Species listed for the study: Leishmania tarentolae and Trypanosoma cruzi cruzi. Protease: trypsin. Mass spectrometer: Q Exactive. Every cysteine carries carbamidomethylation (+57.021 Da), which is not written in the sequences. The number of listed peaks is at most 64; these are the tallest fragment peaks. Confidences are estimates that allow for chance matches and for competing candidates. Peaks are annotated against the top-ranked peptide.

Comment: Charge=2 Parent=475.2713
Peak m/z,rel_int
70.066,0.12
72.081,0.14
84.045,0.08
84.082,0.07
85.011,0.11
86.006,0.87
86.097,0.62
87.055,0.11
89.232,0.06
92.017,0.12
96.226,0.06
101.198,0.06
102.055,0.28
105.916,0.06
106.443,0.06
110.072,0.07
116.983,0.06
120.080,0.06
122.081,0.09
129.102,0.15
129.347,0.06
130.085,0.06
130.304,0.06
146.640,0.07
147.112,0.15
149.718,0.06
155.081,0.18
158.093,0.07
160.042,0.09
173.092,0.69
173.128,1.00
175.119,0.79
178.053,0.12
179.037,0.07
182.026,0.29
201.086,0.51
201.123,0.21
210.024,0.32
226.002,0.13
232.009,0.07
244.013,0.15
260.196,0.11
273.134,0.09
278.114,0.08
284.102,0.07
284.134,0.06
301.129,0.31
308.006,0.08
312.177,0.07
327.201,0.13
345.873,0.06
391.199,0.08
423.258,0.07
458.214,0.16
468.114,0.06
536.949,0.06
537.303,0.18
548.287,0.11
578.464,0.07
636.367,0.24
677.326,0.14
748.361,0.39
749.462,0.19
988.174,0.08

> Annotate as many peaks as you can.
147.11 y1 +K; 260.20 y2 +L; 423.26 y3 +Y; 537.30 y4 +N; 636.37 y5 +V; 749.46 y6 +L; 201.09 b2 +AE; 129.10 y1-H2O; 130.09 y1-NH3; 173.09 a2; 327.20 int LVN; 391.20 int NYL; 72.08 Imm-V; 84.05 Imm-E-H2O; 84.08 Imm-K-NH3; 86.10 Imm-L/I; 87.06 Imm-N; 102.06 Imm-E

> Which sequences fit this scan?
AELVNYLK [firm]

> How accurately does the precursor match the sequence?
Theoretical m/z 475.2713; mass error 0.0 ppm.

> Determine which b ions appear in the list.
b2.

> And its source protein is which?
Ribosomal protein L23 (ECC02_003603, A0A7J6Y9U7, Trypanosoma cruzi), residues 236 to 243; number of other genes with the same peptide: 2.